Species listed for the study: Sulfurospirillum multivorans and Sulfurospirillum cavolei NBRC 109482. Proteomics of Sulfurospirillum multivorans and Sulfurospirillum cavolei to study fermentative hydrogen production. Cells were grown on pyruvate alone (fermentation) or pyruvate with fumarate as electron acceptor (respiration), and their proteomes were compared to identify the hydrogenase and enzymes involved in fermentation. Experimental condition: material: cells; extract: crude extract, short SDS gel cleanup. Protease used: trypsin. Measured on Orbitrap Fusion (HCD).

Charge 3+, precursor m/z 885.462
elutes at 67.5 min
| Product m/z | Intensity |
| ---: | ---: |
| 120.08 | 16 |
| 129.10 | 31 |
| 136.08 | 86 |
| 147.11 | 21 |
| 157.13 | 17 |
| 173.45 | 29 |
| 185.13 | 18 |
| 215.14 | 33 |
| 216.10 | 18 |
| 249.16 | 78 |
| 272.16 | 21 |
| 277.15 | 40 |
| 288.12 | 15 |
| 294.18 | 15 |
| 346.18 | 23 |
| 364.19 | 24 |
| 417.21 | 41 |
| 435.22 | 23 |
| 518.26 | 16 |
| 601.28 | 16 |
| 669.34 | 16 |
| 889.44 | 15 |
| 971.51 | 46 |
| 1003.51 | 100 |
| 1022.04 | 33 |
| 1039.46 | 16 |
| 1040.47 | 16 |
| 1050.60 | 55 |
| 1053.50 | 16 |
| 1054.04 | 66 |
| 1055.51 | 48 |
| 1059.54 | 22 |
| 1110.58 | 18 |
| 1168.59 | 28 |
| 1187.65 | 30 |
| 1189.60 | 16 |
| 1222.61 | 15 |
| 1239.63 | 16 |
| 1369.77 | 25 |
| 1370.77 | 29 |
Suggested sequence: YLSAITPEM[+15.9949]FANIHPDLALSHGIK
Confidence: good, 90%
Next best: none
Formula: C121H188N30O35S
Calculated mass: 2653.3574 Da
Backbone bonds with an ion: 8 of 23
From protein: Formate dehydrogenase, catalytic subunit alpha FdhA (fdhA3, A0AA86AQU3)
Residues: 833-856
Organism: Sulfurospirillum multivorans
Observed mass: 2653.364 Da
Fragment ions:
y1 147.11
y10 1050.60
y11 1187.65
y18++ 1003.51
y19++ 1054.04
y20++ 1110.58
y22++ 1189.60
b2 277.15
b3 364.19
b4 435.22
y1-H2O 129.10
y18-CH4SO++ 971.51
y19-CH4SO++ 1022.04
b3-H2O 346.18
b4-H2O 417.21
a2 249.16
internal-AI-CO 157.13
internal-AI 185.13
internal-IT 215.14
internal-LSA 272.16
immonium F 120.08
immonium Y 136.08